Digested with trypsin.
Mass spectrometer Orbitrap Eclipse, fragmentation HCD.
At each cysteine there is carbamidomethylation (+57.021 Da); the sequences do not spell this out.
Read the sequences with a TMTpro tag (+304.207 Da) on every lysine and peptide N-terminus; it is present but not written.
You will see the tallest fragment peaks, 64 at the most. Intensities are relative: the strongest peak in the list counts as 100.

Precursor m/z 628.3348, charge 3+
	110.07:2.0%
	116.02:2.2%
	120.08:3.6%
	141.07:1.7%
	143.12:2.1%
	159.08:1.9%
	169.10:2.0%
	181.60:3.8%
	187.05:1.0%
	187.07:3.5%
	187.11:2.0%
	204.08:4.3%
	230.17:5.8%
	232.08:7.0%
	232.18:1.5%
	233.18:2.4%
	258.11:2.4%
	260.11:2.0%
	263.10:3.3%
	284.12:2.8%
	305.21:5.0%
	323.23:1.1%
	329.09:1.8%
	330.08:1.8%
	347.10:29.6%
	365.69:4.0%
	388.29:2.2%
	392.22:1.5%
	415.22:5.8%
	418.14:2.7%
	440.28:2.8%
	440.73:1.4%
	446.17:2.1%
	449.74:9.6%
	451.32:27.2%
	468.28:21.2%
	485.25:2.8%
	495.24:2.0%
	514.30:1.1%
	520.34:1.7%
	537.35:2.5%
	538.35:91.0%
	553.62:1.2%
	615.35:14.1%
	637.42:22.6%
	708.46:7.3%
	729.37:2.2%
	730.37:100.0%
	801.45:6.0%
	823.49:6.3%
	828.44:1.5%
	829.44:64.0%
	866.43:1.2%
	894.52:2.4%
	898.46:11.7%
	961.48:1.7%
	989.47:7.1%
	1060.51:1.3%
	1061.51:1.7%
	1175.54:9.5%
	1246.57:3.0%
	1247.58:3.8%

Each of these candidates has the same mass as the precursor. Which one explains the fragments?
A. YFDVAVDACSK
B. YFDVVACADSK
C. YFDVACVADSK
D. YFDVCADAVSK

Selected: D, YFDVCADAVSK.

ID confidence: 99%
Peak identities:
| m/z | ion |
|---|---|
| 451.32 | y1 |
| 538.35 | y2 |
| 637.42 | y3 |
| 708.46 | y4 |
| 823.49 | y5 |
| 894.52 | y6 |
| 468.28 | b1 |
| 615.35 | b2 |
| 730.37 | b3 |
| 829.44 | b4 |
| 989.47 | b5 |
| 1060.51 | b6 |
| 1175.54 | b7 |
| 1246.57 | b8 |
| 520.34 | y2-H2O |
| 440.28 | a1 |
| 801.45 | a4 |
| 961.48 | a5 |
| 159.08 | int AD-CO |
| 169.10 | int VS-H2O |
| 187.07 | int AD |
| 187.11 | int VS |
| 204.08 | int CA-CO |
| 232.08 | int CA |
| 258.11 | int ADA |
| 260.11 | int VC |
| 263.10 | int FD |
| 347.10 | int CAD |
| 418.14 | int CADA |
| 446.17 | int DVCA |
| 120.08 | imm F |
| 305.21 | intact tag |
| 1247.58 | b8 13C |